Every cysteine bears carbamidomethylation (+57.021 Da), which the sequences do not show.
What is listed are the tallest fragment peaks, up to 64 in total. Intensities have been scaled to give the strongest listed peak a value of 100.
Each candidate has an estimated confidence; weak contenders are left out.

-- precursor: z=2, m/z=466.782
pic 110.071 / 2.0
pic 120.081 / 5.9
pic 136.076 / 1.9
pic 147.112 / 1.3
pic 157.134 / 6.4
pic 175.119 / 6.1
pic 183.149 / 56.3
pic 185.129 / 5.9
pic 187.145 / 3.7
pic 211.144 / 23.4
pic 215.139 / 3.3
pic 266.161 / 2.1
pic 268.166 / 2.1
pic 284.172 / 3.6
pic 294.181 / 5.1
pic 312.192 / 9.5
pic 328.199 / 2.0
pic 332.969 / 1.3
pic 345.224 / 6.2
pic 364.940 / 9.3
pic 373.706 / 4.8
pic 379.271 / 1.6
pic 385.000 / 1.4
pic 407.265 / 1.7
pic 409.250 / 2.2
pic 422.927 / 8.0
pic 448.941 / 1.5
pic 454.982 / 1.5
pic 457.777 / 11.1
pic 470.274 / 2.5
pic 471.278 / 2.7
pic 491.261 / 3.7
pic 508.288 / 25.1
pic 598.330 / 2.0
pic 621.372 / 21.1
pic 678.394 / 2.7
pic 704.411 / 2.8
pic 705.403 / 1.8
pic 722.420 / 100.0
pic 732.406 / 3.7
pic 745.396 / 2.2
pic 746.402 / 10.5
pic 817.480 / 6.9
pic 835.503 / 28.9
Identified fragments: 175.12 = y1+ +R; 345.22 = y3+ +GI; 508.29 = y4+ +Y; 621.37 = y5+ +I; 722.42 = y6+ +T; 835.50 = y7+ +L; 211.14 = b2+ +PL; 312.19 = b3+ +T; 328.20 = y3-NH3+; 491.26 = y4-NH3+; 704.41 = y6-H2O+; 409.25 = y7-H2O++; 294.18 = b3-H2O+; 407.27 = b4-H2O+; 183.15 = a2+; 457.78 = p-H2O++; 187.15 = internal LT-CO; 215.14 = internal LT; 136.08 = immonium Y
Peptide call: PLTIYGIR
Certainty: 99%
Modifications: none; Formula: C44H73N11O11; Calculated monoisotopic mass: 931.5491 Da; Share of listed intensity explained: 77%; Backbone bonds with an ion: 6 of 7; Residues whose order the peaks leave open: G6-I7

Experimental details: The material is from Homo sapiens. Fragmentation was carried out by HCD.